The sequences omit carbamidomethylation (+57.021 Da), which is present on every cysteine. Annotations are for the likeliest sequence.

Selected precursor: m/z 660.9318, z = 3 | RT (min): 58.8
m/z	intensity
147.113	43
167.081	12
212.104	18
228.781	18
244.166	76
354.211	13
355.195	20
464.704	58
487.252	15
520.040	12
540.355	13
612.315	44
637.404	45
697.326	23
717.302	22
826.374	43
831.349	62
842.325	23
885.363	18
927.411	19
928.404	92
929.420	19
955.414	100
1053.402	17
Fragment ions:
147.113 y1 +K
244.166 y2 +P
487.252 y4 +DQ
717.302 y6 +DD
831.349 y7 +N
928.404 y8 +P
464.704 y8^2+
354.211 y3-H2O
355.195 y3-NH3
885.363 y15-H3PO4^2+
697.326 b6-H3PO4
826.374 b7-H3PO4
955.414 b8-H3PO4
212.104 internal PN
Best candidate: INS[Phospho]RDEEEPNDDDQPK
Assignment confidence: firm, 99%
PTMs: phosphorylation on S3; Formula: C75H118N23O38P; Theoretical neutral mass: 1979.7746 Da; Precursor mass error: -0.5 ppm; Matched intensity: 73%; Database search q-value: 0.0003; Protein: IWS1-like protein (F13B12.1, Q19375); Measured neutral mass: 1979.774 Da; Order not shown by the fragments: I1-E8, D13-Q14

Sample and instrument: Species: Caenorhabditis elegans. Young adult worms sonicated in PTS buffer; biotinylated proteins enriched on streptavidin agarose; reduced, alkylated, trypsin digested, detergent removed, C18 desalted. Sample details: material: whole animals, neuronal proteins labelled by TurboID; genotype: pan-neuronal pkc-1(A160E) gain of function; pan-neuronal TurboID; time: young adult; extract: streptavidin-enriched proteins, phosphopeptides. Protease used: trypsin. Measured on Q Exactive HF (HCD).